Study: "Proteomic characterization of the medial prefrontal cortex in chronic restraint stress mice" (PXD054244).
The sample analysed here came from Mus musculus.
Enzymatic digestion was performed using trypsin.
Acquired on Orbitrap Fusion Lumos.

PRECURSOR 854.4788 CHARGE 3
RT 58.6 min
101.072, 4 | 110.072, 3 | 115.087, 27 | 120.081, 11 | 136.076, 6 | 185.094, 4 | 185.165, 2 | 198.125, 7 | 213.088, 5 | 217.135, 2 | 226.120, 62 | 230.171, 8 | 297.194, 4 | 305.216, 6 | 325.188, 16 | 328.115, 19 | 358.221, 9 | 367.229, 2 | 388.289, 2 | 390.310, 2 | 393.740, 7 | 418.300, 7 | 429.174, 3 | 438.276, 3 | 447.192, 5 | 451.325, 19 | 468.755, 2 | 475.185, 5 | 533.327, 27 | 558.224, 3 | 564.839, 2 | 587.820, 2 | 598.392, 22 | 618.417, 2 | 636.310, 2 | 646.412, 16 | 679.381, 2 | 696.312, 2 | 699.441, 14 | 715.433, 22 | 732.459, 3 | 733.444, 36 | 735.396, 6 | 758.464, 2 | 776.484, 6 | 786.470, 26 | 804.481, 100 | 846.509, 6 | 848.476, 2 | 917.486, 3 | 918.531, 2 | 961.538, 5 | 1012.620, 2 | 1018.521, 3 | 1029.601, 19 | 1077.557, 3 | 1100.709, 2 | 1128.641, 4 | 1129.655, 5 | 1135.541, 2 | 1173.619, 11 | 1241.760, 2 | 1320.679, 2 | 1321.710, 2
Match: (tmtpro)-LDISAPQVIFPDDFTFK(tmtpro)
Assignment confidence: 0.99
Modifications: a TMTpro tag on the N-terminus and a TMTpro tag on K17; Formula: C109[13C]14H187N21[15N]4O33; Taxon: Mus musculus; Precursor neutral mass: 2560.415 Da; Stretches of unproven order: P6-Q7, V8-I9, P11-D12
Peak annotations:
101.072, 4 "immonium Q" | 110.072, 3 "?" | 115.087, 27 "?" | 120.081, 11 "immonium F" | 136.076, 6 "?" | 185.094, 4 "internal PD-CO" | 185.165, 2 "?" | 198.125, 7 "internal PQ-CO" | 213.088, 5 "internal PD" | 217.135, 2 "?" | 226.120, 62 "internal PQ" | 230.171, 8 "?" | 297.194, 4 "?" | 305.216, 6 "tag ion" | 325.188, 16 "internal PQV" | 328.115, 19 "internal PDD" | 358.221, 9 "?" | 367.229, 2 "?" | 388.289, 2 "?" | 390.310, 2 "a1" | 393.740, 7 "?" | 418.300, 7 "b1" | 429.174, 3 "?" | 438.276, 3 "internal PQVI" | 447.192, 5 "?" | 451.325, 19 "y1" | 468.755, 2 "?" | 475.185, 5 "internal FPDD" | 533.327, 27 "b2" | 558.224, 3 "?" | 564.839, 2 "?" | 587.820, 2 "?" | 598.392, 22 "y2" | 618.417, 2 "a3" | 636.310, 2 "?" | 646.412, 16 "b3" | 679.381, 2 "?" | 696.312, 2 "?" | 699.441, 14 "y3" | 715.433, 22 "b4-H2O" | 732.459, 3 "?" | 733.444, 36 "b4" | 735.396, 6 "?" | 758.464, 2 "?" | 776.484, 6 "a5" | 786.470, 26 "b5-H2O" | 804.481, 100 "b5" | 846.509, 6 "y4" | 848.476, 2 "precursor-H2O^3" | 917.486, 3 "?" | 918.531, 2 "?" | 961.538, 5 "y5" | 1012.620, 2 "?" | 1018.521, 3 "?" | 1029.601, 19 "b7" | 1077.557, 3 "?" | 1100.709, 2 "?" | 1128.641, 4 "?" | 1129.655, 5 "?" | 1135.541, 2 "?" | 1173.619, 11 "y7" | 1241.760, 2 "b9" | 1320.679, 2 "y8" | 1321.710, 2 "?"